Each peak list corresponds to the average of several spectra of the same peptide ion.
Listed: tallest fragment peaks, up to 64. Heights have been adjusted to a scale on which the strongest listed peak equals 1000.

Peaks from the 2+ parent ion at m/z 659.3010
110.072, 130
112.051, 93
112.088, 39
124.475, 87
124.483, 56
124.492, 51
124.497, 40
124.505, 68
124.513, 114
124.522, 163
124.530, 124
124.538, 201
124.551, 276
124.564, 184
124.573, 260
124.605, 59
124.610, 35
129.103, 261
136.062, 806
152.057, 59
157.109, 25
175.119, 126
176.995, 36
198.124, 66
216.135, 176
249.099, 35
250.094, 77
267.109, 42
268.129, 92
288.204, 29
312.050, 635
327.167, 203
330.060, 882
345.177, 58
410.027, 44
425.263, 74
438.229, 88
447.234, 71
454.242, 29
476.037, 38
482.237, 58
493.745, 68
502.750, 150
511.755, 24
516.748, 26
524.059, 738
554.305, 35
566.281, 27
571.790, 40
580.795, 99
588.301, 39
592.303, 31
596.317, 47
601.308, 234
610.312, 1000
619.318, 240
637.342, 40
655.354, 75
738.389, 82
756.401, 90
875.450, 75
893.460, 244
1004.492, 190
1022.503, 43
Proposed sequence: S[Phospho]KEHTTEHLR
ID confidence: very likely
Mods: phosphorylation on S1
Formula: C51H85N18O21P
Calculated monoisotopic mass: 1316.5874 Da
Bond coverage: 8 of 9
Order not fixed by the main ion series: S1-K2
What each peak is: 175.119 -> y1; 288.204 -> y2; 425.263 -> y3; 554.305 -> y4; 655.354 -> y5; 756.401 -> y6; 893.460 -> y7; 447.234 -> y7(2+); 1022.503 -> y8; 511.755 -> y8(2+); 157.109 -> y1-H2O; 637.342 -> y5-H2O; 738.389 -> y6-H2O; 875.450 -> y7-H2O; 438.229 -> y7-H2O(2+); 1004.492 -> y8-H2O; 502.750 -> y8-H2O(2+); 198.124 -> b2-H3PO4; 327.167 -> b3-H3PO4; 610.312 -> precursor-H3PO4(2+); 110.072 -> Imm-H; 112.088 -> Imm-R-NH3

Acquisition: Origin (species): Escherichia coli. Precursor fragmentation: HCD.